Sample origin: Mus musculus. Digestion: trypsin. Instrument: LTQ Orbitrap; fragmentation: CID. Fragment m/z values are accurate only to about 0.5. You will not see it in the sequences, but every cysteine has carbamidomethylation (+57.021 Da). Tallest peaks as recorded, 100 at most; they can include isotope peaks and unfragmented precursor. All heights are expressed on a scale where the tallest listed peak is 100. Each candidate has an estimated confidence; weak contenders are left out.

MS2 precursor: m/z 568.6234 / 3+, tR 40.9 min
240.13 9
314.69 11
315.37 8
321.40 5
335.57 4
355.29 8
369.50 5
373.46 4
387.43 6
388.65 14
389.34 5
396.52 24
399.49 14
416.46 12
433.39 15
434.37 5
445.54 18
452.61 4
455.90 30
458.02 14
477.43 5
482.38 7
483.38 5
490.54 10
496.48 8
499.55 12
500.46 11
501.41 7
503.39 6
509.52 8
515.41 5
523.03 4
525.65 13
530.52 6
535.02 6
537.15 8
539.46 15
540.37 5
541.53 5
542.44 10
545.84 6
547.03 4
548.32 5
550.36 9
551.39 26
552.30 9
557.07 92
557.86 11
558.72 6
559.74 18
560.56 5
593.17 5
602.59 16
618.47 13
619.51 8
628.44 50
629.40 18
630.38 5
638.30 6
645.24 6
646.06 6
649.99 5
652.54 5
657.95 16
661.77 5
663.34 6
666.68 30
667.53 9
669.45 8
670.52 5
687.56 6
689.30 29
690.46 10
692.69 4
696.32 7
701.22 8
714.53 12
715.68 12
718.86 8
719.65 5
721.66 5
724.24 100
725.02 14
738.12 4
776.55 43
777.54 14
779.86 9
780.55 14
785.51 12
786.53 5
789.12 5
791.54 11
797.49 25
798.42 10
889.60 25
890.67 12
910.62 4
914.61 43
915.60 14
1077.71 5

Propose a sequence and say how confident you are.
KKADGSDLISADAEQR
Chance of being right: 99%

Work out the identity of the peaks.
mz,ion
503.39,y4
618.47,y5
776.55,y7
889.60,y8
445.54,y8++
559.74,y10++
724.24,y14++
482.38,b5-H2O
399.49,b8-H2O++
455.90,b9-H2O++
499.55,b10-H2O++
689.30,y6 or y13++
777.54,y7 isotope
890.67,y8 isotope

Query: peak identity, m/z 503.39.
Assignment for m/z 503.39: y4, i.e. the last 4 residues (AEQR), charge 1+.

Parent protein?
PEX5-related protein (Pex5l, Q8C437), residues 80 to 95.

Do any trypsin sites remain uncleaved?
The enzyme failed to cut after K1 and K2, giving a count of 2.

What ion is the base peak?
m/z 724.24: y14++, the last 14 residues (ADGSDLISADAEQR), charge 2+.